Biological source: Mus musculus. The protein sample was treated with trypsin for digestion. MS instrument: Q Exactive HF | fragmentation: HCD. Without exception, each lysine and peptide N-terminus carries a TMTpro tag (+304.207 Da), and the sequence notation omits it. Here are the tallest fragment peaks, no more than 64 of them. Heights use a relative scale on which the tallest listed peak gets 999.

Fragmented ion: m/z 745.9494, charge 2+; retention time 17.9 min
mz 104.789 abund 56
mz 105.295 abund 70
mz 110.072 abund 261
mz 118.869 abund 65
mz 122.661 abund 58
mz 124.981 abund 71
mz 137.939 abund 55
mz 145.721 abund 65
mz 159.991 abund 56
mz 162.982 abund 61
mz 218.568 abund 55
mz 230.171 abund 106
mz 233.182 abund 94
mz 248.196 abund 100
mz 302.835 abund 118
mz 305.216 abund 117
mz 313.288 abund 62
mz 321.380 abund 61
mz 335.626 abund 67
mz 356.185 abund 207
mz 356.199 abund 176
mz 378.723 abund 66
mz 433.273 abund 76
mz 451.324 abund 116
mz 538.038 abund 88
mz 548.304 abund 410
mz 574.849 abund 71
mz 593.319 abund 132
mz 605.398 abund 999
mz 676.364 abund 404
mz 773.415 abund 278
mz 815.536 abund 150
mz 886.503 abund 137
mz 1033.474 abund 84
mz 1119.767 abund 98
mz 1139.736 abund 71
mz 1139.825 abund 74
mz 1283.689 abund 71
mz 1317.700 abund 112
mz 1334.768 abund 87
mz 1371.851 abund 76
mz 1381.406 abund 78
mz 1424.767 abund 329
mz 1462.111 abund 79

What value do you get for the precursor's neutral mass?
Mass (neutral) 1489.884 Da, computed as (m/z − 1.00728) × 2.

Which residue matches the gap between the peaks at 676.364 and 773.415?
Spacing 97.051 -> proline (P), residue mass 97.053.

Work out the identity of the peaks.
451.324,y1
605.398,y3
815.536,y5
433.273,b1
548.304,b2
676.364,b3
773.415,b4
886.503,b5
305.216,intact tag

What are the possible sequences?
QDQPLPGK
Assignment confidence: confident, 98%

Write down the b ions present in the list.
b1, b2, b3, b4 and b5.

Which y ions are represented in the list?
y1, y3 and y5.